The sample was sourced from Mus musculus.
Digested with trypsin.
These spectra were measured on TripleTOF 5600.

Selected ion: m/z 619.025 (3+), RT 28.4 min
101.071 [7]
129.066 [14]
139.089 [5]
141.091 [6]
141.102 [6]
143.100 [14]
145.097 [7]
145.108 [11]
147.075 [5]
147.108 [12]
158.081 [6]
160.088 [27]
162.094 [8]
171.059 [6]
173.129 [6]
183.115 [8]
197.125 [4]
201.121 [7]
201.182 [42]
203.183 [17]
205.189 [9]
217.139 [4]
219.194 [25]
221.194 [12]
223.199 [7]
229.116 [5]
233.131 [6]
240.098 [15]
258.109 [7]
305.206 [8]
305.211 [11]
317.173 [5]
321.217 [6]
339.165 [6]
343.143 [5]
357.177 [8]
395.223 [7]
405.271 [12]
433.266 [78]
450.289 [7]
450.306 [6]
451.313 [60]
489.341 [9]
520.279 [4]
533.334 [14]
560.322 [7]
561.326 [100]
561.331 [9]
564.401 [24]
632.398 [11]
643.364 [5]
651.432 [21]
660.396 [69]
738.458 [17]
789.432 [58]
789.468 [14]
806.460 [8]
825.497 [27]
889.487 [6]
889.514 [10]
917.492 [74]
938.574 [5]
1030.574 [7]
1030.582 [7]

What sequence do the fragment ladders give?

The neutral mass is 1854.053 Da for the 3+ precursor at m/z 619.025.

The y ions, taken from the C-terminus, build up from water plus a proton (19.018):
y1 451.313: +432.295 = K(+304.21)
y2 564.401: +113.088 = L/I
y3 651.432: +87.031 = S
y4 738.458: +87.026 = S
y5 825.497: +87.039 = S
y6 938.574: +113.077 = L/I
What is left from the last y ion to MH+: 916.49 = an unread stretch

b series | from N-terminus | start H+ (1.007):
b1 433.266: +432.259 = Q with the terminal +304.21
b2 561.331: +128.065 = Q
b3 660.396: +99.065 = V
b4 789.432: +129.036 = E
b5 917.492: +128.060 = Q
b6 1030.582: +113.090 = L/I

Result: [+304.2054]-QQVEQLSSSLK[+304.2054], 1854.067 Da (calculated). The ladders do not distinguish L from I.

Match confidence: almost certain, 99%
Annotated peaks: imm Q at 101.071; internal LS-28 at 173.129; internal LS at 201.121; internal VE at 229.116; internal EQ-18 at 240.098; internal EQ at 258.109; intact tag at 305.211; internal QVE-18 at 339.165; internal QVE at 357.177; a1 at 405.271; b1 at 433.266; y1 at 451.313; a2 at 533.334; b2 at 561.331; y2 at 564.401; a3 at 632.398; b3-17 at 643.364; y3 at 651.432; b3 at 660.396; y4 at 738.458; b4 at 789.432; y5 at 825.497; b5 at 917.492; y6 at 938.574; b6 at 1030.582